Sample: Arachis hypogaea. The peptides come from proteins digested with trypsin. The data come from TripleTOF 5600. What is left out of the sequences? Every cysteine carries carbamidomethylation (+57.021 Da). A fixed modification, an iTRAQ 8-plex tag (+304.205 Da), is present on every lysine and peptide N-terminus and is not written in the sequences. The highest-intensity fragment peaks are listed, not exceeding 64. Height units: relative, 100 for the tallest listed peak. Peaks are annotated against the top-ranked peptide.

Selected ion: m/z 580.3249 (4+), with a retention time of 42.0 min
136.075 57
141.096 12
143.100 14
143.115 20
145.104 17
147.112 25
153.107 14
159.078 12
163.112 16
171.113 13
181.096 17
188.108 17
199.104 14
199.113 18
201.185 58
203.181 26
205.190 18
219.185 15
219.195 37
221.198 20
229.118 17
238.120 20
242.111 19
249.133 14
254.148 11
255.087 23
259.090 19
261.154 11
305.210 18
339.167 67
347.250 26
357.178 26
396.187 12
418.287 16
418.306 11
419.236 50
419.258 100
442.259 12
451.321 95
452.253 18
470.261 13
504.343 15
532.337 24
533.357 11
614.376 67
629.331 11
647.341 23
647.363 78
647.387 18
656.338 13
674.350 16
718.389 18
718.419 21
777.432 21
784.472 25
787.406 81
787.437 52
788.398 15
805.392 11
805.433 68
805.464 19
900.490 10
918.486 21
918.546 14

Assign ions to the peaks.
136.075 imm(Y), 305.210 whole tag, 357.178 int(PTGT), 419.258 b1, 451.321 y1, 470.261 int(PTGTI), 504.343 a2, 532.337 b2, 614.376 y2, 629.331 b3-H2O, 647.363 b3, 718.389 b4, 777.432 a5, 784.472 y4, 787.437 b5-H2O, 788.398 b5-NH3, 805.433 b5, 900.490 b6-H2O, 918.546 b6

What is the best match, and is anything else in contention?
{"NIDASIPTGTIFGIYK": "99%"}

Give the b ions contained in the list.
b1, b2, b3, b4, b5 and b6.

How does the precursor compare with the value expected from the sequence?
Taking 580.3359 as the calculated m/z, the error equals -18.9 ppm.